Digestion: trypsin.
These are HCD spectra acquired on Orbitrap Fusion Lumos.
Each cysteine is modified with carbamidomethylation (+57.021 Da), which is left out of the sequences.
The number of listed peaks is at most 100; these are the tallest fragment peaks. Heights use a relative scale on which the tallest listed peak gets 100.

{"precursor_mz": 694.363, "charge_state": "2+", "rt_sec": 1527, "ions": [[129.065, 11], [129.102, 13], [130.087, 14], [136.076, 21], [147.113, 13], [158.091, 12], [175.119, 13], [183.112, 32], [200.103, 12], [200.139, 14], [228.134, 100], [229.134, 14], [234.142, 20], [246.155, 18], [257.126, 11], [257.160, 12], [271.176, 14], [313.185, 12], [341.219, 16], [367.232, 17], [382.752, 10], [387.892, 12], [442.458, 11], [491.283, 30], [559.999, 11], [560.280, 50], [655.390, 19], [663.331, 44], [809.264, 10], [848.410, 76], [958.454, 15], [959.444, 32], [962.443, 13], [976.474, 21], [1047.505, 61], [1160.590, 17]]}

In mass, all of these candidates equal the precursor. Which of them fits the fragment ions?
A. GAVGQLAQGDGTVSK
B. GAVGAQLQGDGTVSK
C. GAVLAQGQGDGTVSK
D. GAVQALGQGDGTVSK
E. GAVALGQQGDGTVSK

C fits best. Matches among the b and y ions: 7 for A, 7 for B, 11 for C, 8 for D and 8 for E.

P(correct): 0.99
Annotation: 147.113 (y1) | 234.142 (y2) | 491.283 (y5) | 663.331 (y7) | 848.410 (y9) | 976.474 (y10) | 1047.505 (y11) | 1160.590 (y12) | 129.065 (b2) | 228.134 (b3) | 341.219 (b4) | 129.102 (y1-H2O) | 130.087 (y1-NH3) | 958.454 (y10-H2O) | 959.444 (y10-NH3) | 200.139 (a3) | 200.103 (internal AQ) | 257.126 (internal AQG) | 313.185 (internal LAQ)